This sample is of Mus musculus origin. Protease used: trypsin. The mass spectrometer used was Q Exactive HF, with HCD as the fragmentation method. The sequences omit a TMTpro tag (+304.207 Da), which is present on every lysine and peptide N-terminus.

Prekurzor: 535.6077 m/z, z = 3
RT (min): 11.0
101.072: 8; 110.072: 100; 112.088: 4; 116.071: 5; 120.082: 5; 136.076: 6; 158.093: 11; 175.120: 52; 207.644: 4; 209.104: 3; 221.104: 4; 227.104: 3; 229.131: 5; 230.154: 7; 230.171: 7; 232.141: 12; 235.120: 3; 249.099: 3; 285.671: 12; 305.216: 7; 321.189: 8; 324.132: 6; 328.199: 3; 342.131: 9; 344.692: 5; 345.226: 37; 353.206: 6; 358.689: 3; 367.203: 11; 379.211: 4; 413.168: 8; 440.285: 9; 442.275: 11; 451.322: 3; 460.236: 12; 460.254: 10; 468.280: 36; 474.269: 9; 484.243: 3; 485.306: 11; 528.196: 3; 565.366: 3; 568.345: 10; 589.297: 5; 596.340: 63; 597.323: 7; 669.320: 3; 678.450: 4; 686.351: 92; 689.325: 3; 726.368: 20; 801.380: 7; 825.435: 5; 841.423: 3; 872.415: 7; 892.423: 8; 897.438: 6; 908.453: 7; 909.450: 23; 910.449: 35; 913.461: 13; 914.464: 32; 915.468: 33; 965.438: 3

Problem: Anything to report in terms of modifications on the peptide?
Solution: No, none to report.

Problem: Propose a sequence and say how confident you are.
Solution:
  YQHADPEDAVR - near certain, 99%

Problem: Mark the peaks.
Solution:
101.07 → imm Q
110.07 → imm H
112.09 → imm R-NH3
136.08 → imm Y
158.09 → y_1-NH3
175.12 → y_1
209.10 → HA internal
227.10 → PE internal
305.22 → whole tag
324.13 → HAD internal
328.20 → y_3-NH3
342.13 → DPE internal
345.23 → y_3
358.69 → b_3-NH3++
367.20 → b_3++
413.17 → ADPE internal
440.29 → a_1
460.24 → b_5++
460.25 → y_4
468.28 → b_1
568.35 → a_2
589.30 → y_5
596.34 → b_2
669.32 → y_6-NH3
686.35 → y_6
801.38 → y_7
872.42 → y_8